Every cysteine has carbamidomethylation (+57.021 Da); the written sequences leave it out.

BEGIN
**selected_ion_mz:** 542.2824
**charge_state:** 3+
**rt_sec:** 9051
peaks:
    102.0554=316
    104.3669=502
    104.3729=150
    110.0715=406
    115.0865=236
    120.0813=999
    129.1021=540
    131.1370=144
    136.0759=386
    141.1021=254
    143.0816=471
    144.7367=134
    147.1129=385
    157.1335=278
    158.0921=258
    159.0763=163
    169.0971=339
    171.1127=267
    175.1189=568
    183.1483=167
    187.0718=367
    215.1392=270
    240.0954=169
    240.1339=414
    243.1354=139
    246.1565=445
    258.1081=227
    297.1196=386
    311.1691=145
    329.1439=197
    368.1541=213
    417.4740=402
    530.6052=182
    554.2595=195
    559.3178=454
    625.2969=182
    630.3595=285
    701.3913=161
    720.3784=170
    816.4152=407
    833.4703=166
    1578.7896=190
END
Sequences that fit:
  EQGAPAAALDAAAIEAR (secure, 99%)
Theoretical neutral mass: 1623.8216 Da
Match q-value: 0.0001
Precursor neutral mass: 1623.825 Da
Residues whose order the peaks leave open: E1-Q2, G3-A6, A8-L9, A13-E15
Peak assignments: 102.0554 a1+, 158.0921 y1-NH3+, 175.1189 y1+, 240.0954 b2-H2O+, 240.1339 int. APA, 246.1565 y2+, 258.1081 b2+, 297.1196 b3-H2O+, 311.1691 int. APAA, 329.1439 int. DAAA, 368.1541 b4-H2O+, 554.2595 b6+, 559.3178 y5+, 625.2969 b7+, 630.3595 y6+, 701.3913 y7+, 816.4152 y8+

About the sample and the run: The sample is from Bordetella bronchiseptica. Sample conditions: material: cells; medium: Stainer-Scholte medium. Digestion of the proteins employed trypsin. The instrument was Q Exactive.